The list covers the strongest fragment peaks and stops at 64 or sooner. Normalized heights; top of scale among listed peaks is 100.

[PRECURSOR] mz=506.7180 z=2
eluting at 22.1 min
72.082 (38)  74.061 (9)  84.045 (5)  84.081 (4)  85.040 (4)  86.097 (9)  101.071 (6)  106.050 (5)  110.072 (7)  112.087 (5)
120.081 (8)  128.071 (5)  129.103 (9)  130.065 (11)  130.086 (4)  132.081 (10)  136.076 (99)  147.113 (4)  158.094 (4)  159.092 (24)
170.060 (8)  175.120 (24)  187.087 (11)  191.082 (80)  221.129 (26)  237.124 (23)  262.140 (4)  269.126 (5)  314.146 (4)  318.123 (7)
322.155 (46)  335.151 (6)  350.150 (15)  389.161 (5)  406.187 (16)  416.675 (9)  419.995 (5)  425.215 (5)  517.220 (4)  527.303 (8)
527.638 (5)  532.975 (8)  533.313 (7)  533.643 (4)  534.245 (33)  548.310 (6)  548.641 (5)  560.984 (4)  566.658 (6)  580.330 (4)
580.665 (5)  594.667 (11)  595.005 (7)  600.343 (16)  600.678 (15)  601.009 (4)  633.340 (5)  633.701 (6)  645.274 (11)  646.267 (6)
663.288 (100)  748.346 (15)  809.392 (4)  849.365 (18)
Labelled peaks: 175.120 -> y1; 335.151 -> y2; 406.187 -> y3; 534.245 -> y4; 663.288 -> y5; 849.365 -> y6; 350.150 -> b2; 158.094 -> y1-17; 318.123 -> y2-17; 389.161 -> y3-17; 517.220 -> y4-17; 645.274 -> y5-18; 646.267 -> y5-17; 416.675 -> y6-17^2; 322.155 -> a2; 84.045 -> imm(E-18); 101.071 -> imm(Q); 112.087 -> imm(R-17); 136.076 -> imm(Y); 159.092 -> imm(W)
Best match: YWEQAC(+57.02)R
Probability correct: 99%
Close rivals: none
Mods: carbamidomethylation on C6 | Error: -1.8 ppm | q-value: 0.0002 | Protein: Formyl-CoA transferase (FRAAL0382, Q0RTP0) | Position in protein: 275-281 | Precursor neutral mass: 1011.421 Da

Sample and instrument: organism=Frankia alni ACN14a. The sample: strain: ACN14a. Digestion was done with trypsin. MS instrument: Q Exactive.